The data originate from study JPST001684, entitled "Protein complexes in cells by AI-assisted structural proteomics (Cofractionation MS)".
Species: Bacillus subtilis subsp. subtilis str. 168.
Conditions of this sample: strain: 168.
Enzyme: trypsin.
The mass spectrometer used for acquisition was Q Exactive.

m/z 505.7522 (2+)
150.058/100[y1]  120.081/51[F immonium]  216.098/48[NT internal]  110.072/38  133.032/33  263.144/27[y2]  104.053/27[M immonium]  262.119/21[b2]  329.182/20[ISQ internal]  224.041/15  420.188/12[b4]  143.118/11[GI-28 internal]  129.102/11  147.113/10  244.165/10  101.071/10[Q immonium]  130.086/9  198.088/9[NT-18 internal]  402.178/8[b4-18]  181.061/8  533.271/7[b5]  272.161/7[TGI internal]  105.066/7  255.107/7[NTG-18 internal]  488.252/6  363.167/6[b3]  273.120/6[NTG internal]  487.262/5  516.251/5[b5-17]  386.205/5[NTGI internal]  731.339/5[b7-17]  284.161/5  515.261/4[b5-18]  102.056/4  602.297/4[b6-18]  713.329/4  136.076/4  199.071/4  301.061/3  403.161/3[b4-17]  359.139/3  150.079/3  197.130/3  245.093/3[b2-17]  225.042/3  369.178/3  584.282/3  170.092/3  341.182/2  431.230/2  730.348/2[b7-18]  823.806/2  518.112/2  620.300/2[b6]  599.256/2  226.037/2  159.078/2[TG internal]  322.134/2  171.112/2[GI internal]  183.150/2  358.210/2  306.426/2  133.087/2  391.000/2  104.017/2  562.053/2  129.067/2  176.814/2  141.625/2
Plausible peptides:
* FNTGISQLM 0.99
Molecular formula: C44H71N11O14S; Theoretical neutral mass: 1009.4903 Da; Mass error: -0.4 ppm; Explained intensity: 64%; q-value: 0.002; Neutral mass: 1009.490 Da; Specificity: one end was not made by the enzyme; Order taken from the database: F1-N2